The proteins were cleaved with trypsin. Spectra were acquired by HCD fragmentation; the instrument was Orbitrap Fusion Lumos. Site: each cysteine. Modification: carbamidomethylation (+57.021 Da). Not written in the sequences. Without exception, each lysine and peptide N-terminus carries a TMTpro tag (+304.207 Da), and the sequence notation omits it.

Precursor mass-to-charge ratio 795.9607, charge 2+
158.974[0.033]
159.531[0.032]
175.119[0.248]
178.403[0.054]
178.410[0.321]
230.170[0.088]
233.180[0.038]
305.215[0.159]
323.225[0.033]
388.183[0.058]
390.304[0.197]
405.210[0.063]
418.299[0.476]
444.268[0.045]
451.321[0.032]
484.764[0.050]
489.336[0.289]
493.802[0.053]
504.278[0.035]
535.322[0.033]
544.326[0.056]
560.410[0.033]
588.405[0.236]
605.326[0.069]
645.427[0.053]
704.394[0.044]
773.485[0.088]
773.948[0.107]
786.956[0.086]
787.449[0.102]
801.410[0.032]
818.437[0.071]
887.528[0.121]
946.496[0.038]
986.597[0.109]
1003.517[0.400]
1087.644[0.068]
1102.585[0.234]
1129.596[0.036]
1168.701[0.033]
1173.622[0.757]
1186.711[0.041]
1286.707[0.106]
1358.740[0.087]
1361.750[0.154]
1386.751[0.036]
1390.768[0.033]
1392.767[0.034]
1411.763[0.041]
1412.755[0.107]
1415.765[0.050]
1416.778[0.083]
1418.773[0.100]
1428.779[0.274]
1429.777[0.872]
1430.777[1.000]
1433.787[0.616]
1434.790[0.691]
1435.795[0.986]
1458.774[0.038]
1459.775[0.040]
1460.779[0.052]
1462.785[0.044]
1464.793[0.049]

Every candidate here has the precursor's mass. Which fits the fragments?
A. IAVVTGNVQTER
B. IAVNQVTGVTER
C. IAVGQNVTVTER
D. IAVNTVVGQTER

C
How many b and y ions does each candidate match? 10 for A, 12 for B, 19 for C and 10 for D.

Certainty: 99%
Explained peaks: y11 (1173.622), b1 (418.299), y9 (1003.517), b2 (489.336), y1 (175.119), b3 (588.405), y10 (1102.585), a1 (390.304), whole tag (305.215), b6 (887.528), b7 (986.597), parent-NH3++ (787.449), b5 (773.485), parent-H2O++ (786.956), y7 (818.437), y5 (605.326), b8 (1087.644), y3 (405.210), y3-NH3 (388.183), b4 (645.427), y6 (704.394), b9 (1186.711), y8 (946.496), y4 (504.278), a3 (560.410), b9-H2O (1168.701), y7-NH3 (801.410)